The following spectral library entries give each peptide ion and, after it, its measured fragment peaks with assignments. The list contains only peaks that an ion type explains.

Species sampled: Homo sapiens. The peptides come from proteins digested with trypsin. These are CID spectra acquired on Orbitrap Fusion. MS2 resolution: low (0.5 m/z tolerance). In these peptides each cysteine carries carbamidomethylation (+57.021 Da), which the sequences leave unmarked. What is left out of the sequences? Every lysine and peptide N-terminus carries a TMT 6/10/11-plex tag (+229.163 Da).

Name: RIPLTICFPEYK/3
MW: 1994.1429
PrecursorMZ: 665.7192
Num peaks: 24
376.24 326 y1
377.29 78 y1 iso1
383.32 286 y4²⁺
456.72 113 y5²⁺
462.27 67 b6²⁺
539.32 342 y2
542.41 492 b7²⁺
616.01 820 b8²⁺
643.89 72 y8²⁺
659.77 484 prec-H2O³⁺
668.33 92 y3
691.48 86 b4-H2O or y9-H2O²⁺
709.59 116 b4
729.11 237 b10²⁺
765.44 999 y4
766.40 262 y4 iso1
810.31 455 b11²⁺
912.48 196 y5
913.54 65 y5 iso1
923.64 52 b6
1072.59 66 y6
1083.75 103 b7
1230.81 73 b8
1231.78 47 b8 iso1
Assignment confidence: 0.99

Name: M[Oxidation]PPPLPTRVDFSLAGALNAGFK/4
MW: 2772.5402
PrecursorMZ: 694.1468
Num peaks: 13
376.16 164 y1
523.33 87 y2
524.34 24 y2 iso1
562.31 25 y3-H2O
580.32 222 y3
581.32 67 y3 iso1
632.94 116 y16³⁺
651.49 41 y4
732.34 999 b19³⁺
765.40 63 y5
766.55 26 y5 iso1
948.72 161 y16²⁺ or b16²⁺
1005.31 92 b17²⁺
Assignment confidence: 0.90